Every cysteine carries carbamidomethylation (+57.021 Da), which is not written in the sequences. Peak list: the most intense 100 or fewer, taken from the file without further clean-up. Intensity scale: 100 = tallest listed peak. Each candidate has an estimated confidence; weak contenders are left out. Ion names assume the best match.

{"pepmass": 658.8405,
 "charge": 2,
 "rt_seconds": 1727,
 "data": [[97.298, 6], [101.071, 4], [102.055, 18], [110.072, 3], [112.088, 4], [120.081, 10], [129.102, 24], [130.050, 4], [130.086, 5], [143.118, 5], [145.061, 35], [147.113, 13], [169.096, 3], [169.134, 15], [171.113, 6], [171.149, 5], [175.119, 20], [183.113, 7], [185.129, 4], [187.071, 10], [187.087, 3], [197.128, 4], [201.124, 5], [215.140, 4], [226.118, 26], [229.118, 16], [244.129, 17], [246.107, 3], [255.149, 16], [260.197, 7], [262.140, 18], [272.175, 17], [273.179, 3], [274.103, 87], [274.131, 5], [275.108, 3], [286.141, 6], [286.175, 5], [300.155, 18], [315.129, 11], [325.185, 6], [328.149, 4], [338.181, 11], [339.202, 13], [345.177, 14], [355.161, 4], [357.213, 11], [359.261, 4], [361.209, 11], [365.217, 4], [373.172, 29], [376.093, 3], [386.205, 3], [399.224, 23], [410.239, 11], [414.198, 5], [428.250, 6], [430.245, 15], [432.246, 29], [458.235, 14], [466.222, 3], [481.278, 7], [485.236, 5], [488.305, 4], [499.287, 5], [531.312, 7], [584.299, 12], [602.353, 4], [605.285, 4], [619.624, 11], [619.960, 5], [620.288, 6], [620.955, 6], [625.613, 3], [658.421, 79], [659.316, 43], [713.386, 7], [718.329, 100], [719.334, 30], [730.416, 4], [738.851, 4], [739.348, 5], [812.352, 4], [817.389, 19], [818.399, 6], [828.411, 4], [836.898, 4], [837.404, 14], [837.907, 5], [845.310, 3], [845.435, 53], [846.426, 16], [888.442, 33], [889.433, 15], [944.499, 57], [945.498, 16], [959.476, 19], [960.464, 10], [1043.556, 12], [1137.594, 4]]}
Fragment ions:
147.11	y1
262.14	y2
361.21	y3
432.25	y4
531.31	y5
602.35	y6
730.42	y7
845.44	y8
944.50	y9
145.06	b2
274.10	b3
373.17	b4
129.10	y1-H2O
130.09	y1-NH3
244.13	y2-H2O
713.39	y7-NH3
828.41	y8-NH3
355.16	b4-H2O
246.11	a3
345.18	a4
286.14	internal GEV
315.13	internal DQA
414.20	internal VDQA
101.07	imm(Q)
102.06	imm(E)
275.11	b3 isotope
945.50	y9 isotope
Sequence: SGEVVDQAVAVDK
Chance of being right: 99%
PTMs: none
Elemental formula: C55H93N15O22
Share of listed intensity explained: 36%
Source protein: serine--tRNA ligase (TGGT1_251690, S7WG10)
Residues: 29-41
Organism: Toxoplasma gondii

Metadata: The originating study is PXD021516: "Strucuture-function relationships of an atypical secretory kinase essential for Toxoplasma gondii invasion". This one is from Toxoplasma gondii GT1. Proteolysis was carried out with trypsin. Mass spectrometer: Q Exactive Plus.